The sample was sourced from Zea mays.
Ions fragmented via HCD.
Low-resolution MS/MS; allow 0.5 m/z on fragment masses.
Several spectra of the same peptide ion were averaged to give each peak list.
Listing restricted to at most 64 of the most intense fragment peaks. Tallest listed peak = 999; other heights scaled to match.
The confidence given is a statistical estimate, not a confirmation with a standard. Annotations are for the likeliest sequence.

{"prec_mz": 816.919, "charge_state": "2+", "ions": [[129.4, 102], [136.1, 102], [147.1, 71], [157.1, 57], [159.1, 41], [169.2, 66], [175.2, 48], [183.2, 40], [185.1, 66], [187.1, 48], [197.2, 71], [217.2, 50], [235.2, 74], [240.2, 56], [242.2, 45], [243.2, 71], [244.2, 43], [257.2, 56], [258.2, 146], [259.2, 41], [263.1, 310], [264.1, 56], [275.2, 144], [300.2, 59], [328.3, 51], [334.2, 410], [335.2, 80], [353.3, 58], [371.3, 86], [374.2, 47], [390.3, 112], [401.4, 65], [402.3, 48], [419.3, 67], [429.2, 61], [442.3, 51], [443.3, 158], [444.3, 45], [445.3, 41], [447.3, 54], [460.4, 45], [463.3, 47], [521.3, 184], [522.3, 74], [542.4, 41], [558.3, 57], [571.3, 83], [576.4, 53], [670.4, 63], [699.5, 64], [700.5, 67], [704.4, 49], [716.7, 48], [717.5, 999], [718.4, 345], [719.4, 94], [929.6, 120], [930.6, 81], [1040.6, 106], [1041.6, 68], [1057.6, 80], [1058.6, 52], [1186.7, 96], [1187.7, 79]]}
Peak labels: 147.1 (y1 +K), 275.2 (y2 +Q), 390.3 (y3 +D), 521.3 (y4 +M), 717.5 (y6 +PV), 929.6 (y8 +LV), 1057.6 (y9 +Q), 1186.7 (y10 +E), 263.1 (b2 +FD), 334.2 (b3 +A), 447.3 (b4 +L), 576.4 (b5 +E), 704.4 (b6 +Q), 257.2 (y2-H2O), 258.2 (y2-NH3), 699.5 (y6-H2O), 700.5 (y6-NH3), 1040.6 (y9-NH3), 429.2 (b4-H2O), 558.3 (b5-H2O), 235.2 (a2), 419.3 (a4), 522.3 (y4 isotope), 718.4 (y6 isotope), 930.6 (y8 isotope), 1041.6 (y9-NH3 isotope), 1058.6 (y9 isotope), 1187.7 (y10 isotope)
Peptide call: FDALEQLVPVMDQK - 99%
Mods: none
Formula: C73H117N17O23S
Calculated mass: 1631.8229 Da
Share of listed intensity explained: 65%
Order not shown by the fragments: F1-D2, L7-V8, P9-V10